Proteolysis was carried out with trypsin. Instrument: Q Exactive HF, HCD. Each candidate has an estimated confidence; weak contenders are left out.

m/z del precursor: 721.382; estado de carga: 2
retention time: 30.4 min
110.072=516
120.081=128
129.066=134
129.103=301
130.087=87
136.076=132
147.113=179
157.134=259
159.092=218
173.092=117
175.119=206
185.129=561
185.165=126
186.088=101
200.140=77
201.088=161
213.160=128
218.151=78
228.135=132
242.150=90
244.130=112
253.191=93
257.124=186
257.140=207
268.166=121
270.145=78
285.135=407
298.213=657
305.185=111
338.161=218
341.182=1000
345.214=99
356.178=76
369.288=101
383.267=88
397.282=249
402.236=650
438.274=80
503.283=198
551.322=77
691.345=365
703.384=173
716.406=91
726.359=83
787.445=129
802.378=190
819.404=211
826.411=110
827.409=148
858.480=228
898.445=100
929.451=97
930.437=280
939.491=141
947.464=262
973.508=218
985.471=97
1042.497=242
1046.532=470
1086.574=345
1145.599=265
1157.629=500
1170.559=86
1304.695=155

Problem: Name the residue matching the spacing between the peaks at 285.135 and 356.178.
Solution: The two peaks differ by 71.043; this matches alanine (A), residue mass 71.037.

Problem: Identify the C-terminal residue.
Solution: It is arginine (R).

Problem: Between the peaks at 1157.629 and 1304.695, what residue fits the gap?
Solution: The distance between the peaks is 147.066, which fits the residue mass of phenylalanine (F), 147.068.

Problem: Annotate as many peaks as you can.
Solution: y(1) (175.119), y(7) (716.406), y(8) (787.445), y(9) (858.480), y(10) (973.508), y(12) (1157.629), y(13) (1304.695), b(2) (285.135), b(3) (356.178), b(7) (726.359), b(9) (898.445), b(3)-18 (338.161), a(2) (257.140), internal VAA (242.150), internal AAT (244.130), imm. H (110.072), imm. F (120.081)

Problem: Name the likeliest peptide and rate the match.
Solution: HFALDAAATVAAQR
How sure: near certain, 99%

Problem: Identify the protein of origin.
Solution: Angiomotin (AMOT, Q4VCS5), residues 693 to 706.

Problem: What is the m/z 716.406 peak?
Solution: The peak at m/z 716.406 is assigned to y(7), which represents the last 7 residues (ATVAAQR), charge 1+.

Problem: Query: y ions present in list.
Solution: y1, y7, y8, y9, y10, y12 and y13.

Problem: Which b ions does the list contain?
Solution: b2, b3, b7 and b9.